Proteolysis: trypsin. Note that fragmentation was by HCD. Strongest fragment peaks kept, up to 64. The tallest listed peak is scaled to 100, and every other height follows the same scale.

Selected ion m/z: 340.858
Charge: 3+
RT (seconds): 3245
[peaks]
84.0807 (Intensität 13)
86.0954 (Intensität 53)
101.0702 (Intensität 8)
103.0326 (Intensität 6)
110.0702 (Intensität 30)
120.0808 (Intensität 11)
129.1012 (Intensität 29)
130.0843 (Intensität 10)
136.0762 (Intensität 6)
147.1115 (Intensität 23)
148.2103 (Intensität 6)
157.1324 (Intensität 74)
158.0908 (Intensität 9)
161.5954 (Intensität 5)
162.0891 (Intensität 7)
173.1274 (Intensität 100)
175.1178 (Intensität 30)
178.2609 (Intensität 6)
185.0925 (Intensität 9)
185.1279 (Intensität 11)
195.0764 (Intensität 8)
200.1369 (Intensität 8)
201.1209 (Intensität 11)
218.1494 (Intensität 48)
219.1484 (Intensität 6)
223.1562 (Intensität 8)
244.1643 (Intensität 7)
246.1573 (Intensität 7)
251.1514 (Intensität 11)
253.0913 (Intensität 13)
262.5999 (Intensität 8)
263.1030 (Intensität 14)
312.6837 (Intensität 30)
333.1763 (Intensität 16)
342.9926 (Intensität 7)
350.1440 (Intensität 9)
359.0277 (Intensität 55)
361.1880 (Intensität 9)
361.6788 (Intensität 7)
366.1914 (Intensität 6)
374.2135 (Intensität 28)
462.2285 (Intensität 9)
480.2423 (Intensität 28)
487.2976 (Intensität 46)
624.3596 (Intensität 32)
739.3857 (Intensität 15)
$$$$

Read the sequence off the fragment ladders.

The precursor sits at m/z 340.858 with charge 3+, so the neutral mass is 1019.552 Da.

Start at 19.018 (water plus a proton) and follow the y series from the C-terminus:
y1 175.1178: +156.1000 = R
y2 246.1573: +71.0395 = A
y3 374.2135: +128.0562 = Q
y4 487.2976: +113.0841 = L/I
y5 624.3596: +137.0620 = H
y6 739.3857: +115.0261 = D
Step from the last y ion to MH+: 281.17 = residues not identified by this step

Result: <gap 281.17>DHLQAR, incomplete where a mass is shown. I and L are not distinguished.

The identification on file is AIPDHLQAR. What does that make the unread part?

The gap of 281.17 is AIP, calculated 281.174.
The whole peptide comes to 1019.551 Da, against 1019.552 measured.

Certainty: near certain
Annotated peaks: immonium L/I = 86.0954; immonium Q = 101.0702; immonium H = 110.0702; a2 = 157.1324; y1-17 = 158.0908; y1 = 175.1178; b2 = 185.1279; int. HL-28 = 223.1562; y2 = 246.1573; int. HL = 251.1514; int. DH = 253.0913; y5(2+) = 312.6837; int. PDH = 350.1440; y6-18(2+) = 361.1880; y6-17(2+) = 361.6788; y3 = 374.2135; y4 = 487.2976; y5 = 624.3596; y6 = 739.3857